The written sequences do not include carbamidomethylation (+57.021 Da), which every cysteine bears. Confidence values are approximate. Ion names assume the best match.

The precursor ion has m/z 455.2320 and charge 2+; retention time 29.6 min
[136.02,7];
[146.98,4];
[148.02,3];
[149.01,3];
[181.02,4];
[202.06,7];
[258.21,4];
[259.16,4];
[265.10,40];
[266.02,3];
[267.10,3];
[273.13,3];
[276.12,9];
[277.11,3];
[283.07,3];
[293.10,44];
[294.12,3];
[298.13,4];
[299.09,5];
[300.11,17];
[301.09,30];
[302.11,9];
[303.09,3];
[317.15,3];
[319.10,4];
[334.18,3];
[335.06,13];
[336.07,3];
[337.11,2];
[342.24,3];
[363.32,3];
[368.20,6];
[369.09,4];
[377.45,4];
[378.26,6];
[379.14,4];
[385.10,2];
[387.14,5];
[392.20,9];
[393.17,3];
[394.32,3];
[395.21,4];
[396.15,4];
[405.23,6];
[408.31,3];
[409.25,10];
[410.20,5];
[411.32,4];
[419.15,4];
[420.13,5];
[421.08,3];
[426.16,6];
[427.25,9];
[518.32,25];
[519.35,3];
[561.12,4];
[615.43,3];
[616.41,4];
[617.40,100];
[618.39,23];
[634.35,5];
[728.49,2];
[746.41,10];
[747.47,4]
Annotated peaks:
276.12	y2 +EK
405.23	y3 +E
518.32	y4 +L
617.40	y5 +V
746.41	y6 +E
293.10	b2 +YE
392.20	b3 +V
634.35	b5 +LE
258.21	y2-H2O
728.49	y6-H2O
616.41	b5-H2O
265.10	a2
393.17	b3 M+1
519.35	y4 M+1
618.39	y5 M+1
747.47	y6 M+1
Match: YEVLEEK - near certain, 99%
Formula: C41H64N8O15
Calculated monoisotopic mass: 908.4491 Da
Precursor error: +0.4 ppm
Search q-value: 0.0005
Order not shown by the fragments: E6-K7

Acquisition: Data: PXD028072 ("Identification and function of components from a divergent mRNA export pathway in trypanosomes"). This sample is of Trypanosoma cruzi Dm28c origin. Conditions of this sample: strain: Dm28c; treatment: pull-down bait TceIF4AIII. Digested with trypsin. MS used: LTQ Orbitrap XL ETD. Low-resolution MS/MS; allow 0.5 m/z on fragment masses.